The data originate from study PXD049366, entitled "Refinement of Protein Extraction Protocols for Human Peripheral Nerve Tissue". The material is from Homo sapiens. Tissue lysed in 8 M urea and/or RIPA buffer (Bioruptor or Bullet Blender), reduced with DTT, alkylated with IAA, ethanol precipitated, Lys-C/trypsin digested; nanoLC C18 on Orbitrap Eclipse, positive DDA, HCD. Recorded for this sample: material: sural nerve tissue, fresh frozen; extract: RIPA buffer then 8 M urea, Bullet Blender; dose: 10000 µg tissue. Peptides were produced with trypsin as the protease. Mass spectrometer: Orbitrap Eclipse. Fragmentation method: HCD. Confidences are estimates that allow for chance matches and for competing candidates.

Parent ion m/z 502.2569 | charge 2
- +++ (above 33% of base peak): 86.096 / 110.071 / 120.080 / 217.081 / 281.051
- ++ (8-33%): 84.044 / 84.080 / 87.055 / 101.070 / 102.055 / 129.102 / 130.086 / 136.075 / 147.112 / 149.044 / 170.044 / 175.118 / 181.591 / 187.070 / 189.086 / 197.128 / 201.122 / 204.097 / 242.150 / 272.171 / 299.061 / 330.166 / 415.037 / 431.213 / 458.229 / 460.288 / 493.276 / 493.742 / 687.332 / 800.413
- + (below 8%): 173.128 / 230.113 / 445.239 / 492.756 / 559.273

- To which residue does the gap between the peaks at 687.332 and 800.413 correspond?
  The difference is 113.081, which corresponds to leucine or isoleucine (L/I), residue mass 113.084.

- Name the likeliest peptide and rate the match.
  SELTQQLNA 99%

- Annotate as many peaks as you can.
  m/z 204.097: y2
m/z 445.239: y4
m/z 217.081: b2
m/z 330.166: b3
m/z 431.213: b4
m/z 559.273: b5
m/z 687.332: b6
m/z 800.413: b7
m/z 187.070: y2-NH3
m/z 189.086: a2
m/z 493.742: parent-NH3 2+
m/z 84.044: immonium E-H2O
m/z 86.096: immonium L/I
m/z 87.055: immonium N
m/z 101.070: immonium Q
m/z 102.055: immonium E